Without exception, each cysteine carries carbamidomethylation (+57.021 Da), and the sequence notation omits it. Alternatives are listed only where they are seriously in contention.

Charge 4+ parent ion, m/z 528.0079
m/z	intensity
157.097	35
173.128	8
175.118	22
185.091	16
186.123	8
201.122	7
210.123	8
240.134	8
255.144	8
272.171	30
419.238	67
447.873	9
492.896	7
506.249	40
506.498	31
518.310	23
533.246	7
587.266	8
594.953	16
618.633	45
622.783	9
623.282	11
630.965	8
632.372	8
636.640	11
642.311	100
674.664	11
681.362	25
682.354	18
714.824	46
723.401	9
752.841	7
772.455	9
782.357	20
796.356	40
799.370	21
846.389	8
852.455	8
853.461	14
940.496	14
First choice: SPAAGKPFYLVGSDYVFPR plus a calcium ion in place of two protons (+37.947 Da), site not determined [0.90]
Peak assignments:
| m/z | ion |
|---|---|
| 642.311 | y17+++ |
| 419.238 | y3 |
| 714.824 | b14++ |
| 618.633 | y16+++ |
| 796.356 | b15++ |
| 506.249 | y18++++ |
| 157.097 | a2 |
| 506.498 | y18++++ 13C |
| 272.171 | y2 |
| 681.362 | y5 |
| 518.310 | y4 |
| 175.118 | y1 |
| 799.370 | y13++ |
| 185.091 | b2 |
| 594.953 | y15+++ |
| 674.664 | y18+++ |
| 240.134 | int(PAA) |
| 186.123 | int(GK) |
| 587.266 | y10-NH3++ |
| 255.144 | y2-NH3 |
| 210.123 | y3++ |

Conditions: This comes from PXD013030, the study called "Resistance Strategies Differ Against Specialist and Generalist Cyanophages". Sample conditions: organism: Synechococcus; treatment: cyanophage infection. The protein sample was treated with trypsin for digestion. Acquisition: HCD on Q Exactive.